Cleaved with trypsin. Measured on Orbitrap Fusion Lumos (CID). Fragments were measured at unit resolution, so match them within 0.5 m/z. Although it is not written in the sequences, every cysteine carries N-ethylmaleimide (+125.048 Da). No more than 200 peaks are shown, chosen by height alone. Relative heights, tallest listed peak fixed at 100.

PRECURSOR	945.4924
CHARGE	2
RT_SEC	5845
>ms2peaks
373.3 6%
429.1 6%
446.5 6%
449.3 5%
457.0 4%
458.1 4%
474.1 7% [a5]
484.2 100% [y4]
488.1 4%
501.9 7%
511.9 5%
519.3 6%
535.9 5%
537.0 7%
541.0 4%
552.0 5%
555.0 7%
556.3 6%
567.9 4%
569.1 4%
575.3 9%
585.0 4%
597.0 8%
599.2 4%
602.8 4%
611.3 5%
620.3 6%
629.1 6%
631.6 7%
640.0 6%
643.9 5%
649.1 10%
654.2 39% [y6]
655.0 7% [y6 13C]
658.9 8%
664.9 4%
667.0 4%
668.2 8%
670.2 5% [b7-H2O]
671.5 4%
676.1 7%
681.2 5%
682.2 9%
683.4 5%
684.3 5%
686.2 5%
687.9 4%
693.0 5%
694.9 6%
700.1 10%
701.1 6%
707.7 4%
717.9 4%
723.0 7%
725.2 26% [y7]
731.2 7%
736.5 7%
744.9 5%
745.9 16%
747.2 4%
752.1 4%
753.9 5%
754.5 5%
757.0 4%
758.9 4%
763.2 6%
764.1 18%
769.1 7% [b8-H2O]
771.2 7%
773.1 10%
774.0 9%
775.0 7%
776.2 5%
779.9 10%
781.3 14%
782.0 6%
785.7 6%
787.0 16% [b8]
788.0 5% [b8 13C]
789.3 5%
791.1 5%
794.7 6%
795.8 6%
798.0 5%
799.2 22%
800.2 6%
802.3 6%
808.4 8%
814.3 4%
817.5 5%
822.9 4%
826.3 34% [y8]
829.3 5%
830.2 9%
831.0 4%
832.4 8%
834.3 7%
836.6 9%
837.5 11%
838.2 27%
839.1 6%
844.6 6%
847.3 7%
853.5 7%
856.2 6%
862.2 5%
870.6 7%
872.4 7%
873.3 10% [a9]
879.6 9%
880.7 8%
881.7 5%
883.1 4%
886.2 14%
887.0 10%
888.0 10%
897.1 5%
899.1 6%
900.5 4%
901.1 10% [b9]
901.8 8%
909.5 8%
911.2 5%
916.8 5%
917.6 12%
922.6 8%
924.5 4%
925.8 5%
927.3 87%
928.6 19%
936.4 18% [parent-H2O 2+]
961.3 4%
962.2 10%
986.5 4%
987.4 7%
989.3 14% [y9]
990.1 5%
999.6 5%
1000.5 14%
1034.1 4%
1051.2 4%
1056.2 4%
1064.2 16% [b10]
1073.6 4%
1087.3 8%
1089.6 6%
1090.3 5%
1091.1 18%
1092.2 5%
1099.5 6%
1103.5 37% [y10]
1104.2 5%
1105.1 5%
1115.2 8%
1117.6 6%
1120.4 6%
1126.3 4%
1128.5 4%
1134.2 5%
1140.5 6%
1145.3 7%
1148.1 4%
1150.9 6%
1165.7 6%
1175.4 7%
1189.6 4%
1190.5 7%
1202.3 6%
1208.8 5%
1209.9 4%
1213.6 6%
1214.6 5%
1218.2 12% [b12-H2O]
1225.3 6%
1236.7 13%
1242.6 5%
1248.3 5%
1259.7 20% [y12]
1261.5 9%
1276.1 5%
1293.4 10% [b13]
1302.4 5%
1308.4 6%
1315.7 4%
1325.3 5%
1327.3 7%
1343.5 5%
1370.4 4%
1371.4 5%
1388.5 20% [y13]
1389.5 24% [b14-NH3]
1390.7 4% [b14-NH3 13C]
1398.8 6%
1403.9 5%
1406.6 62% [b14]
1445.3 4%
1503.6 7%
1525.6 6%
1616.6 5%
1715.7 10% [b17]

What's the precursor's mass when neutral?
Take the m/z, subtract 1.00728, multiply what remains by 2, and you get 1888.970 Da.

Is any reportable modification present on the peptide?
The answer is no.

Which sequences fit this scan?
1) ALAMDEGVNYTAGLPIVR (very strong)

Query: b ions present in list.
b8, b9, b10, b13, b14 and b17.

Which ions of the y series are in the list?
y4, y6, y7, y8, y9, y10, y12 and y13.

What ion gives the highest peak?
The ion y4 gives the peak at m/z 484.2; it corresponds to the last 4 residues (PIVR), charge 1+.

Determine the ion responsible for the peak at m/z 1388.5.
Identity of m/z 1388.5: y13 - the last 13 residues (EGVNYTAGLPIVR), charge 1+.